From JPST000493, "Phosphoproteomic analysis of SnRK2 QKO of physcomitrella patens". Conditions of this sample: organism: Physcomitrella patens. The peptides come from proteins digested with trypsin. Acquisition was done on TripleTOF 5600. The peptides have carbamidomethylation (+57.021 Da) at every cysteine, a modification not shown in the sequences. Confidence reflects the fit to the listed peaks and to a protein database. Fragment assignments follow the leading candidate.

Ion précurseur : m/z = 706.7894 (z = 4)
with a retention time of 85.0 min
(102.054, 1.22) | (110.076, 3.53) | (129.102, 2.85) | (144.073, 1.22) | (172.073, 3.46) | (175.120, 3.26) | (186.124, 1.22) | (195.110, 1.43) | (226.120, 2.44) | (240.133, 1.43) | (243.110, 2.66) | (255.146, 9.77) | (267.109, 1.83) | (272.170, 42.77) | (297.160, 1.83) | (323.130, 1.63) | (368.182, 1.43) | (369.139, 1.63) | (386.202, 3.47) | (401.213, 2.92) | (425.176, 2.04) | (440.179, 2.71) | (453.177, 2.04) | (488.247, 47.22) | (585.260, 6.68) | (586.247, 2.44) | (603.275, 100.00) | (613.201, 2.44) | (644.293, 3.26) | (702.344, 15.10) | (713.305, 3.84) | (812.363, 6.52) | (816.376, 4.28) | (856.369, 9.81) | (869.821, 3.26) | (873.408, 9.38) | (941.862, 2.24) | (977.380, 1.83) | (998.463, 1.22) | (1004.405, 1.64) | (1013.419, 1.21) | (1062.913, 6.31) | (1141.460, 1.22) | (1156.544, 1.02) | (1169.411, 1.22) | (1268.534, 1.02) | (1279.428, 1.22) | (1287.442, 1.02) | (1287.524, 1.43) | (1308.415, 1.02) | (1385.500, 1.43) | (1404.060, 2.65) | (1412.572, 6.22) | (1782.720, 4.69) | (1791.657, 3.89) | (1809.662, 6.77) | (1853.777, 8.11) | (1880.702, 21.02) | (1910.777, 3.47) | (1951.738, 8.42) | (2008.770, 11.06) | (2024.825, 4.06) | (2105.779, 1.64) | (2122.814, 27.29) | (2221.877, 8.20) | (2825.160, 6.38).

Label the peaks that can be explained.
175.120: y1 +R
272.170: y2 +P
401.213: y3 +E
488.247: y4 +S
603.275: y5 +D
702.344: y6 +V
816.376: y7 +N
873.408: y8 +G
386.202: b3 +KQE
644.293: b5 +EE
1385.500: b11
869.821: b14(2+) +HES
1809.662: b15 +A
1880.702: b16 +A
1951.738: b17 +A
2008.770: b18 +G
2122.814: b19 +N
2221.877: b20 +V
255.146: y2-NH3
585.260: y5-H2O
586.247: y5-NH3
856.369: y8-NH3
998.463: y10-NH3
1156.544: y12-NH3
240.133: b2-NH3
713.305: b6-H3PO4
1287.524: b11-H3PO4
1791.657: b15-H2O
1782.720: b16-H3PO4
1853.777: b17-H3PO4
1910.777: b18-H3PO4
2024.825: b19-H3PO4
2105.779: b19-NH3
1412.572: prec(2+)
172.073: internal GN
243.110: internal AGN
267.109: internal EH
425.176: internal HESA
453.177: internal EGEH

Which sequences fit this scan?
1. KQEEES[Phospho]VCEGEHESAAAGNVDSEPR 0.98

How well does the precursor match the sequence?
Against the calculated m/z of 706.7895, the error is -0.2 ppm.

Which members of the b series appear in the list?
b3, b5, b11, b14, b15, b16, b17, b18, b19 and b20.

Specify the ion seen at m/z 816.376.
At m/z 816.376: y7, corresponding to the last 7 residues (NVDSEPR), charge 1+.

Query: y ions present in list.
y1, y2, y3, y4, y5, y6, y7 and y8.